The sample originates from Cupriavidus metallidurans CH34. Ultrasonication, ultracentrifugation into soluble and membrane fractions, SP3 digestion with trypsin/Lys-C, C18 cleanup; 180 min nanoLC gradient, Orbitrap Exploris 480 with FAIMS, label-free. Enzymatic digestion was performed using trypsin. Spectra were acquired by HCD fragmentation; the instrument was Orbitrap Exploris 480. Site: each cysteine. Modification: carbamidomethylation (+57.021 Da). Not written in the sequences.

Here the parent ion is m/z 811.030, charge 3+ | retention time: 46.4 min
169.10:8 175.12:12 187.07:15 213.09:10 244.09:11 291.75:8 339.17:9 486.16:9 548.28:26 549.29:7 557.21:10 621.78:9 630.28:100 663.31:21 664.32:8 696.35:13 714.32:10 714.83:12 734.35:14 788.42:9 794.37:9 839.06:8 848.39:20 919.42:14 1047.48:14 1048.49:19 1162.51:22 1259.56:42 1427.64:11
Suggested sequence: EMGEGAVAASTPAPN(deam)GAANADSASQR
Estimated confidence: strong
Modifications: deamidation on N15 | Calculated mass: 2430.0717 Da | Intensity explained: 81% | Bond coverage: 10 of 25 | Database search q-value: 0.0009 | From protein: Poly(3-hydroxybutyrate) polymerase (phaC1, Q1LNN7) | Location: 178-203 | Organism: Cupriavidus metallidurans
Ions assigned: 175.12 y1, 548.28 y5, 663.31 y6, 734.35 y7, 848.39 y8, 919.42 y9, 1047.48 y11, 1162.51 y12, 1259.56 y13, 630.28 y13^2, 1427.64 y15, 714.32 y15^2, 1048.49 y23-18^2, 486.16 b5-18, 557.21 b6-18, 169.10 internal PA, 187.07 internal GE, 213.09 internal PN(deam), 244.09 internal GEG